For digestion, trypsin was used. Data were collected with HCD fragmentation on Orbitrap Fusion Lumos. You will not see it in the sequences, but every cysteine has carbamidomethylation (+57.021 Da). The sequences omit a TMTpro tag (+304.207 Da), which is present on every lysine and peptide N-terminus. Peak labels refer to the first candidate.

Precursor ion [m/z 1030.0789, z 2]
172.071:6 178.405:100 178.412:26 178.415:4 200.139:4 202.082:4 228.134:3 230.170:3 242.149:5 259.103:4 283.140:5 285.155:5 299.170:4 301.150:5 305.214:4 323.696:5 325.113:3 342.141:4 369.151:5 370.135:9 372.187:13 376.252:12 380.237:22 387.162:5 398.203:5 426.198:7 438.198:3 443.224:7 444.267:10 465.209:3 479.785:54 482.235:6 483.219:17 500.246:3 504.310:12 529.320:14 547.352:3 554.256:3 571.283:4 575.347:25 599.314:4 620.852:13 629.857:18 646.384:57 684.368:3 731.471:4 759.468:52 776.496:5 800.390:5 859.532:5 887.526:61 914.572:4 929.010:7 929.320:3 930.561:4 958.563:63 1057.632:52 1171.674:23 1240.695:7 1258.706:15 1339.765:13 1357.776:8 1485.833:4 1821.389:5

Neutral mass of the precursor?
In daltons, 2058.143, from (m/z − 1.00728) × 2.

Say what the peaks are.
376.252 b1; 504.310 b2; 575.347 b3; 646.384 b4; 759.468 b5; 887.526 b6; 958.563 b7; 1057.632 b8; 1171.674 b9; 1258.706 b10; 1357.776 b11; 1485.833 b12; 684.368 y7-H2O; 1240.695 b10-H2O; 1339.765 b11-H2O; 547.352 a3; 731.471 a5; 859.532 a6; 172.071 internal-GN; 200.139 internal-VQ-CO; 202.082 internal-NS; 228.134 internal-VQ; 242.149 internal-LQ; 259.103 internal-SGN; 283.140 internal-VNS-H2O; 285.155 internal-AVN; 299.170 internal-QAV; 301.150 internal-VNS; 372.187 internal-AVNS; 387.162 internal-QSGN; 305.214 tag ion

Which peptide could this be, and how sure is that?
AQAALQAVNSVQSGNLAL (0.99)

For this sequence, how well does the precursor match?
The calculated m/z equals 1030.0770; accordingly, the error equals +1.9 ppm.

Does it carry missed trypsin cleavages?
No site was missed.

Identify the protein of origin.
Polypyrimidine tract-binding protein 1 (PTBP1, P26599), residues 147 to 164.

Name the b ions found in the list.
b1, b2, b3, b4, b5, b6, b7, b8, b9, b10, b11 and b12.